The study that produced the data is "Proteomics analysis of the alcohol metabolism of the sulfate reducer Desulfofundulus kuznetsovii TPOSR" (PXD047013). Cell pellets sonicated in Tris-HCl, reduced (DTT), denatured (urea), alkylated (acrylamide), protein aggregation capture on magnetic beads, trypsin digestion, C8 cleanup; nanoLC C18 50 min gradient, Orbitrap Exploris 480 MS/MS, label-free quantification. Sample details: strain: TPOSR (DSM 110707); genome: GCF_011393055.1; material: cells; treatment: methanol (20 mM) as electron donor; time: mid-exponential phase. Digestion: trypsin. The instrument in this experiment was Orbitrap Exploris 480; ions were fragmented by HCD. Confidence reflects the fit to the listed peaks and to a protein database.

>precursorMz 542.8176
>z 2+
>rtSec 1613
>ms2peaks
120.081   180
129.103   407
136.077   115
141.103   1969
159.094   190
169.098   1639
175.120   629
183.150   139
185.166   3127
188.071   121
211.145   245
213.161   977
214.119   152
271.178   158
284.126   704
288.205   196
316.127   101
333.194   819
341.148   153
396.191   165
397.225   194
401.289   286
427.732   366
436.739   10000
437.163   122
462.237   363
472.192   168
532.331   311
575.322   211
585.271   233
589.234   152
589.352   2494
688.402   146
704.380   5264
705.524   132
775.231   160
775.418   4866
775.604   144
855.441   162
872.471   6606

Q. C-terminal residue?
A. The residue is arginine (R).

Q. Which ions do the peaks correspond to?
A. 175.120 y1 +R, 288.205 y2 +I, 401.289 y3 +I, 532.331 y4 +M, 589.352 y5 +G, 704.380 y6 +D, 775.418 y7 +A, 872.471 y8 +P, 436.739 y8++, 213.161 b2 +LV, 271.178 y2-NH3, 855.441 y8-NH3, 427.732 y8-H2O++, 185.166 a2, 141.103 int. PA-CO, 169.098 int. PA, 284.126 int. PAD, 341.148 int. PADG, 472.192 int. PADGM, 585.271 int. PADGMI

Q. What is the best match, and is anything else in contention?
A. {"LVPADGMIIR": "99%"}

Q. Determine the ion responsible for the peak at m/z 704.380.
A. Assignment for m/z 704.380: y6, i.e. the last 6 residues (DGMIIR), charge 1+.

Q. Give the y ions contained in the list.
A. y1, y2, y3, y4, y5, y6, y7 and y8.